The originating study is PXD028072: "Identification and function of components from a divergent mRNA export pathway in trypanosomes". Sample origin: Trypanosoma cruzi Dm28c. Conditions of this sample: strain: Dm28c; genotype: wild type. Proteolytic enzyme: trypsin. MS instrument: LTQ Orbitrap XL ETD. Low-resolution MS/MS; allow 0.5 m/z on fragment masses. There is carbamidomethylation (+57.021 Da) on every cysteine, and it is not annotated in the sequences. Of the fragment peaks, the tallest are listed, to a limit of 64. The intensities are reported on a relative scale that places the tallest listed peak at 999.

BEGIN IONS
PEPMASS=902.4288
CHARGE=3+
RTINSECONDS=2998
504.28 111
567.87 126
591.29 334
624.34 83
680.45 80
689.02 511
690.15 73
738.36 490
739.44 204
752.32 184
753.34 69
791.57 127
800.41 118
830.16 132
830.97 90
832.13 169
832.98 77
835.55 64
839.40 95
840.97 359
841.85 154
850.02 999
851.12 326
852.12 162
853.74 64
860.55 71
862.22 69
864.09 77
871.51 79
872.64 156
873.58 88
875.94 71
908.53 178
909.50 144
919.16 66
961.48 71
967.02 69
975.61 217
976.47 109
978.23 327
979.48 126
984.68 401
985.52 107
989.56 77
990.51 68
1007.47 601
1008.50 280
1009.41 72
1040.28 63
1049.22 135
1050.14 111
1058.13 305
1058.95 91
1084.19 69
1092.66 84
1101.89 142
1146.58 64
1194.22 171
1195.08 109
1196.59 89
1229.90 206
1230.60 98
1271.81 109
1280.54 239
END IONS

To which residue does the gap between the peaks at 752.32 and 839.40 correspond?
The gap equals 87.08 and corresponds to serine (S), which has a residue mass of 87.03.

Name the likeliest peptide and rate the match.
HAENTAGASGSNVDSSNVVGLFSNAATK (prob. 99%)

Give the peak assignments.
y5+ 504.28
y6+ 591.29
b6+ 624.34
y14-H2O++ 689.02
y7+ 738.36
y7+ iso1 739.44
b8+ 752.32
b8+ iso1 753.34
b17++ 800.41
b9+ 839.40
b18-H2O++ 840.97
b18++ 850.02
y17++ 862.22
y9+ 908.53
b21-H2O++ 975.61
b21++ 984.68
y10-H2O+ 989.56
y10+ 1007.47
y10+ iso1 1008.50
b22++ 1058.13
b23-H2O++ 1092.66
b25++ 1194.22
b13+ 1196.59
b27++ 1280.54

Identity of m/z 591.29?
m/z 591.29 is due to y6+, that is, the last 6 residues (SNAATK), charge 1+.

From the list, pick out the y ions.
y5, y6, y7, y9, y10 and y17.

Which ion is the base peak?
At m/z 850.02 the ion is b18++, which denotes the first 18 residues (HAENTAGASGSNVDSSNV), charge 2+.

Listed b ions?
b6, b8, b9, b13, b17, b18, b21, b22, b25 and b27.